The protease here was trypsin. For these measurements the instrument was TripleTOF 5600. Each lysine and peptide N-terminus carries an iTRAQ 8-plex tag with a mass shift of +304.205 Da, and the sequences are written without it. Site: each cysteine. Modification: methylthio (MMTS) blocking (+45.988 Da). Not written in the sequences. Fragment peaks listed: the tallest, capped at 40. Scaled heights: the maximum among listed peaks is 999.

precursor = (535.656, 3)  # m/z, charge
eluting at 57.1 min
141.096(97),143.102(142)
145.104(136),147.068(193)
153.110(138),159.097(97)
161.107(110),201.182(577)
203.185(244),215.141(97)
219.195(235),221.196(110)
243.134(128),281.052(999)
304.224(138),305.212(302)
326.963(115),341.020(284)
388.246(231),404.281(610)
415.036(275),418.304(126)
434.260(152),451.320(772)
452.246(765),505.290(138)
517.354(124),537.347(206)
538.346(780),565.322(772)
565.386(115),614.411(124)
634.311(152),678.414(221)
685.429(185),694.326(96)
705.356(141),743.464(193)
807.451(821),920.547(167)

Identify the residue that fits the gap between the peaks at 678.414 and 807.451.
The distance between the peaks is 129.037, which fits the residue mass of glutamate (E), 129.043.

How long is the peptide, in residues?
Its length is 8 residues.

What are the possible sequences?
1. M(ox)ILELFSK | 0.99

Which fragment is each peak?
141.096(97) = ?,143.102(142) = ?
145.104(136) = ?,147.068(193) = ?
153.110(138) = ?,159.097(97) = ?
161.107(110) = ?,201.182(577) = ?
203.185(244) = ?,215.141(97) = ?
219.195(235) = ?,221.196(110) = ?
243.134(128) = internal LE,281.052(999) = ?
304.224(138) = ?,305.212(302) = intact tag
326.963(115) = ?,341.020(284) = ?
388.246(231) = ?,404.281(610) = ?
415.036(275) = ?,418.304(126) = ?
434.260(152) = ?,451.320(772) = y1
452.246(765) = b1,505.290(138) = ?
517.354(124) = ?,537.347(206) = a2
538.346(780) = y2,565.322(772) = b2
565.386(115) = ?,614.411(124) = b3-CH4SO
634.311(152) = ?,678.414(221) = b3
685.429(185) = y3,694.326(96) = ?
705.356(141) = ?,743.464(193) = ?
807.451(821) = b4,920.547(167) = b5

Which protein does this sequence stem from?
Glutathione S-transferase omega-1 (GSTO1, P78417), residues 115 to 122.

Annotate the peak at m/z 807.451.
At m/z 807.451 the ion is b4, which denotes the first 4 residues (MILE), charge 1+.

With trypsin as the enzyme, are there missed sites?
No missed cleavages.